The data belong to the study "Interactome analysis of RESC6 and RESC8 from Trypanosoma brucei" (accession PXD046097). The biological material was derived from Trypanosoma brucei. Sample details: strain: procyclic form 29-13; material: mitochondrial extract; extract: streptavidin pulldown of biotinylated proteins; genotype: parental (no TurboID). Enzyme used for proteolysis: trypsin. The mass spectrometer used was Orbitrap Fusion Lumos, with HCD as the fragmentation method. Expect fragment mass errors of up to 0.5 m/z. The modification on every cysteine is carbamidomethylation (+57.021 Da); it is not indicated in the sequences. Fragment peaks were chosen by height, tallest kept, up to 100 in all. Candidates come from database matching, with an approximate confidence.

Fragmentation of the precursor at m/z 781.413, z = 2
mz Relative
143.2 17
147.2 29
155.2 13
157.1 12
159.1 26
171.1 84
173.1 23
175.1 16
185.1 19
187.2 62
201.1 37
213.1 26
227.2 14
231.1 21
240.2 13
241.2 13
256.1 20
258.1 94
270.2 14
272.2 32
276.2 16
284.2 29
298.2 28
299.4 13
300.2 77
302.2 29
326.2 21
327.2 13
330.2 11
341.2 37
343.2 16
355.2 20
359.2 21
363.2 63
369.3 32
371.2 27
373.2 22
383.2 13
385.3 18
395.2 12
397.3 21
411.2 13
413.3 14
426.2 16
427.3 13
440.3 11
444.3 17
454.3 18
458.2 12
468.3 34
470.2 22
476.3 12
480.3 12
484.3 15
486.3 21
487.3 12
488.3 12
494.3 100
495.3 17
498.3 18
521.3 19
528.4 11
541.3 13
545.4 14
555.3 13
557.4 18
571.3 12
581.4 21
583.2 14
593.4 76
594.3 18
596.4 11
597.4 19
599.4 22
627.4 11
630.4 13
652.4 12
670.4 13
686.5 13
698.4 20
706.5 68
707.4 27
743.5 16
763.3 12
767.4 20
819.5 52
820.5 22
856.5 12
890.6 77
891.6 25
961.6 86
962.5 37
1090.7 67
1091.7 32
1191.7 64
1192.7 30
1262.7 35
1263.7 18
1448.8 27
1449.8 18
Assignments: 147.2 y1 +K; 276.2 y2 +E; 363.2 y3 +S; 494.3 y4 +M; 593.4 y5 +V; 706.5 y6 +L; 819.5 y7 +L; 890.6 y8 +A; 961.6 y9 +A; 1090.7 y10 +E; 1191.7 y11 +T; 596.4 y11^2; 1262.7 y12 +A; 1448.8 y14 +GE; 171.1 b2 +IG; 300.2 b3 +E; 371.2 b4 +A; 743.5 b8; 856.5 b9 +L; 476.3 y4-H2O; 454.3 b5-H2O; 143.2 a2; 272.2 a3; 343.2 a4; 444.3 a5; 495.3 y4+i; 594.3 y5+i; 707.4 y6+i; 820.5 y7+i; 891.6 y8+i; 962.5 y9+i; 1091.7 y10+i; 1192.7 y11+i; 1263.7 y12+i; 1449.8 y14+i
Candidate: IGEATEAALLVMSEK 99%
Intensity explained: 51%; Source protein: Probable calcium-transporting ATPase (TBA1, P35315); Observed mass: 1560.811 Da